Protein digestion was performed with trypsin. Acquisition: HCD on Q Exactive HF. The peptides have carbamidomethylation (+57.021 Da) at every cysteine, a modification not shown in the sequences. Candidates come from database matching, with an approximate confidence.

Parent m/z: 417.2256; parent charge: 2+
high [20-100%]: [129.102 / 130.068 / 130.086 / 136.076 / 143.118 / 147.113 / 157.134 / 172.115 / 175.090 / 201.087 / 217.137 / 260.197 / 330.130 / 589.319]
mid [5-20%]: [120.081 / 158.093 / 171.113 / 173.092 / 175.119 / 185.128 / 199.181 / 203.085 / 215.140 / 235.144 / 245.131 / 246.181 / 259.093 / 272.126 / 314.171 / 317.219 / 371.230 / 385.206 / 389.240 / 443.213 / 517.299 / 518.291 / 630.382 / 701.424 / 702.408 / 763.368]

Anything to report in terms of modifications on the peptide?
No modification to report.

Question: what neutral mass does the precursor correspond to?
832.437 Da, which is the difference m/z − 1.00728 multiplied by 2.

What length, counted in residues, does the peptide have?
The peptide is 7 residues long.

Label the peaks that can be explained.
y(1)-H2O+	129.10
y(1)-NH3+	130.09
y(1)+	147.11
a(2)+	217.14
b(2)+	245.13
y(2)+	260.20
LAE internal	314.17
AEE internal	330.13
y(3)-H2O+	371.23
y(3)+	389.24
LAEE internal	443.21
y(5)+	589.32
y(6)+	702.41

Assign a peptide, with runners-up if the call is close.
MLAEELK
Probability correct: 0.99
Likely co-fragmented peptide: MALAEAVK/2 at m/z 416.73, with b(2)+ 203.09, y(2)+ 246.18, y(3)+ 317.22, y(5)+ 517.30, y(6)+ 630.38, y(7)+ 701.42